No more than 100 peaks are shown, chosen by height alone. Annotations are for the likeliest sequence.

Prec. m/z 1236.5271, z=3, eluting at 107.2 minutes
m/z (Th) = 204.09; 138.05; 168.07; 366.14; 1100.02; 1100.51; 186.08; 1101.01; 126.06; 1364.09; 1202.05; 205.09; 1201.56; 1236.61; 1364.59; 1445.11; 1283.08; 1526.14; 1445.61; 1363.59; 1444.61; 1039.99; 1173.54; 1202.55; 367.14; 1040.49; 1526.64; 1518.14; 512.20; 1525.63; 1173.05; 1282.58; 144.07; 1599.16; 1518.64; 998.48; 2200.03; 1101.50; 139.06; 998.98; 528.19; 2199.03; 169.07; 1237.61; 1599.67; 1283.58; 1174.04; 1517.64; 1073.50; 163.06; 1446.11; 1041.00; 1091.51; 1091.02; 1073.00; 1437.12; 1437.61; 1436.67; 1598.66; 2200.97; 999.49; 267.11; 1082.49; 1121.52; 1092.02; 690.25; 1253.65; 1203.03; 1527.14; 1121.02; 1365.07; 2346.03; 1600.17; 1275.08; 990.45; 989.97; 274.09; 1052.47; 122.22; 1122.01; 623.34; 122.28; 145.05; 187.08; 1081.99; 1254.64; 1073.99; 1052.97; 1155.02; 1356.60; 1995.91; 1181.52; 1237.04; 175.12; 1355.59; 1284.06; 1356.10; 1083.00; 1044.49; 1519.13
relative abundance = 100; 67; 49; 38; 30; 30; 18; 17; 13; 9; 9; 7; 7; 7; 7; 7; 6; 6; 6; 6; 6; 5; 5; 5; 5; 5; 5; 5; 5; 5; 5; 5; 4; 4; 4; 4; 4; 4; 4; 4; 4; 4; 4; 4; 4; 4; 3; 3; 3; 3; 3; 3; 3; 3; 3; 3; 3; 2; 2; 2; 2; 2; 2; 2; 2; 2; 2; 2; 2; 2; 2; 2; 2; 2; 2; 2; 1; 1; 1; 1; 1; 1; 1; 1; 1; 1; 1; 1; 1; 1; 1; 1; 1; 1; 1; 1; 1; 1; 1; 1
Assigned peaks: 175.12: y1+, 623.34: y5+, 1253.65: y10+, 267.11: b2+, 1355.59: b12-H2O+, 138.05: ox HexNAc fragment, 144.07: ox HexNAc fragment, 168.07: ox HexNAc-2H2O, 186.08: ox HexNAc-H2O, 204.09: ox HexNAc, 366.14: ox HexHexNAc, 512.20: ox HexHexNAcFuc, 528.19: ox Hex2HexNAc, 998.48: Y0++, 1100.02: Y1++, 1173.05: Y1+Fuc++, 1201.56: Y2++, 1282.58: Y3++, 1363.59: Y4++, 1444.61: Y5++, 1995.91: Y0+, 2199.03: Y1+, 139.06: ox HexNAc fragment isotope, 169.07: ox HexNAc-2H2O isotope, 187.08: ox HexNAc-H2O isotope, 205.09: ox HexNAc isotope, 367.14: ox HexHexNAc isotope, 998.98: Y0++ isotope, 999.49: Y0++ 2nd isotope, 1100.51: Y1++ isotope, 1101.01: Y1++ 2nd isotope, 1173.54: Y1+Fuc++ isotope, 1174.04: Y1+Fuc++ 2nd isotope, 1202.05: Y2++ isotope, 1202.55: Y2++ 2nd isotope, 1283.08: Y3++ isotope, 1283.58: Y3++ 2nd isotope, 1356.60: b12-H2O+ isotope, 1364.09: Y4++ isotope, 1364.59: Y4++ 2nd isotope, 1445.11: Y5++ isotope, 1445.61: Y5++ 2nd isotope, 1446.11: Y5++ 3rd isotope, 2200.03: Y1+ isotope
Candidates, best first: {"HENTSSSPIQYEFSLTR with an N-glycan of about 1712 Da, composition not settled": 0.90}
Neutral mass: 3706.559 Da

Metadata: Organism of origin: Homo sapiens. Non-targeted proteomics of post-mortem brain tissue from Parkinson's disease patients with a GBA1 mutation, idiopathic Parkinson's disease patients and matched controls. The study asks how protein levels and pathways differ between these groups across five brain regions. Sample details: material: brain tissue; clinical group: idiopathic Parkinson's disease. The peptides result from digestion with trypsin. For these measurements the instrument was Q Exactive HF and fragmentation was done by HCD.